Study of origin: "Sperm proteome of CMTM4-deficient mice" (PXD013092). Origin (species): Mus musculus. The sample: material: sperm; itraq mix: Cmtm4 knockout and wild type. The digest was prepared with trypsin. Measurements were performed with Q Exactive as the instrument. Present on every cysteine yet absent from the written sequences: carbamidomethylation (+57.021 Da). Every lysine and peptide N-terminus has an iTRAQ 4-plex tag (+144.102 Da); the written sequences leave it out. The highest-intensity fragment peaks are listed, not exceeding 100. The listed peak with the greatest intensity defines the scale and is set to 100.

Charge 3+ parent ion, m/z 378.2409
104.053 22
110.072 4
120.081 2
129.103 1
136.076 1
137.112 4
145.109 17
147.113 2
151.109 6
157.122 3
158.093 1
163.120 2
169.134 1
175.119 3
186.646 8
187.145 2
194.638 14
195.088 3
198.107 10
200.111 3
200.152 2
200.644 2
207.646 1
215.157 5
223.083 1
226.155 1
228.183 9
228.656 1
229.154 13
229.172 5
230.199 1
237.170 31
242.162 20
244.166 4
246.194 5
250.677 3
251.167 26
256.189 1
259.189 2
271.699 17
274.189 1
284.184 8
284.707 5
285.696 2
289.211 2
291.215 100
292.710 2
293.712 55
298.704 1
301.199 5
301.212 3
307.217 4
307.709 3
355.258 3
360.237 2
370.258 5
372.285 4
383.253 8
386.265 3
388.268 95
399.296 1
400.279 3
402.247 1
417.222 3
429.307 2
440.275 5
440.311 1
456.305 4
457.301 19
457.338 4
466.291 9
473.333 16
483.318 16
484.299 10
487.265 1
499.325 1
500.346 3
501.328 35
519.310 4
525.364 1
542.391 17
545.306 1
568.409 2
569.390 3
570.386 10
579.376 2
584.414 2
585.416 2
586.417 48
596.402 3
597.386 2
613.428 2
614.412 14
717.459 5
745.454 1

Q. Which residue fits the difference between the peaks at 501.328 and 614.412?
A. The gap equals 113.084 and corresponds to leucine or isoleucine (L/I), which has a residue mass of 113.084.

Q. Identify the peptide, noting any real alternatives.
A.
1. RVTIMPK - 99%

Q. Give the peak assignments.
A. y1 (291.215), y2 (388.268), a4 (586.417), b3 (501.328), b3++ (251.167), Imm-M (104.053), b3-H2O++ (242.162), whole tag (145.109), b3-H2O (483.318), a3 (473.333), b4 (614.412), y2++ (194.638), b3-NH3 (484.299), b2-NH3 (383.253), b1++ (151.109), y2-H2O (370.258), a5 (717.459), a2 (372.285), y3 (519.310), b4++ (307.709), b1 (301.212), b2 (400.279), b4-H2O (596.402), b2++ (200.644), b4-NH3 (597.386), b5 (745.454), y1-NH3 (274.189), b4-H2O++ (298.704)

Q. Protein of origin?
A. Histone H3.3 (H3-3a, P84244), residues 117 to 123; the same sequence is also encoded elsewhere (other genes: 9).

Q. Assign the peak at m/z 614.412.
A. m/z 614.412 is b4: the first 4 residues (RVTI), charge 1+.